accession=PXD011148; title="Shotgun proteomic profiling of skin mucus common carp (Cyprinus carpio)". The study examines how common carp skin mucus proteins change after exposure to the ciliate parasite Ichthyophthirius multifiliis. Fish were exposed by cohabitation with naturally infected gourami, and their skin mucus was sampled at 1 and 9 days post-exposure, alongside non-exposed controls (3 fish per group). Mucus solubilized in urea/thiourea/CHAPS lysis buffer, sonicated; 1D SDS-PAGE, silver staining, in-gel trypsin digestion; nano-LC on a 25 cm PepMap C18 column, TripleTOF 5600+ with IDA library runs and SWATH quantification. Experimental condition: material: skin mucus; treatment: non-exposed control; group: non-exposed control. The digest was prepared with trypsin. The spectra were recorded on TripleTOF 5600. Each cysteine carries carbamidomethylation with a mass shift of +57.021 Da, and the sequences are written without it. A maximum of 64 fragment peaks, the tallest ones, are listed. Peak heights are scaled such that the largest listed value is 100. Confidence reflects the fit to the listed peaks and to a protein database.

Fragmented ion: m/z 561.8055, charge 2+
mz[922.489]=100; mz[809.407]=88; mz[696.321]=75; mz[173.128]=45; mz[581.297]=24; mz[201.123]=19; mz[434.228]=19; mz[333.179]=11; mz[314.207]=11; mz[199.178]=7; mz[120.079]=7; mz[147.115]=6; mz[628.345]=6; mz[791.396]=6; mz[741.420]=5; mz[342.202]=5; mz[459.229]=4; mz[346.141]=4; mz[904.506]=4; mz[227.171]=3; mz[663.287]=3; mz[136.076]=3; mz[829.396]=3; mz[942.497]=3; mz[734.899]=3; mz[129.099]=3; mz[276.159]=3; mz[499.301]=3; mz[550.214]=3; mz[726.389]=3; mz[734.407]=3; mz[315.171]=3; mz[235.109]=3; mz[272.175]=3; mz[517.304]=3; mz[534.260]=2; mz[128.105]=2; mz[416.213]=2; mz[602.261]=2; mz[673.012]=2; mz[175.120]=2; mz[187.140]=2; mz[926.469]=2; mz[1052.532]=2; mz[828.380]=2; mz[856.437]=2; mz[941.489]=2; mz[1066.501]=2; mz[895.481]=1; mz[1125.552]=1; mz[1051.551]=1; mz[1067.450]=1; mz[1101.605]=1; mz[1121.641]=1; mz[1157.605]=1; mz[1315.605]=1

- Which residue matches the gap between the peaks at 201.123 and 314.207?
  Subtraction gives 113.084, which matches the residue mass of leucine or isoleucine (L/I) (113.084).

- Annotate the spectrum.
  {"120.079": "Imm-F", "147.115": "y1", "173.128": "a2", "201.123": "b2", "276.159": "y2", "314.207": "b3", "315.171": "y3-H2O", "333.179": "y3", "342.202": "internal-IID", "416.213": "y4-H2O", "434.228": "y4", "581.297": "y5", "696.321": "y6", "791.396": "y7-H2O", "809.407": "y7", "922.489": "y8"}

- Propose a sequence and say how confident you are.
  1. SIIIDFTGEK, 0.99

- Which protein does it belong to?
  Nucleolin (LOC109057757, A0A9Q9ZNU2), residues 423 to 432 (other genes whose proteins hold it: 18).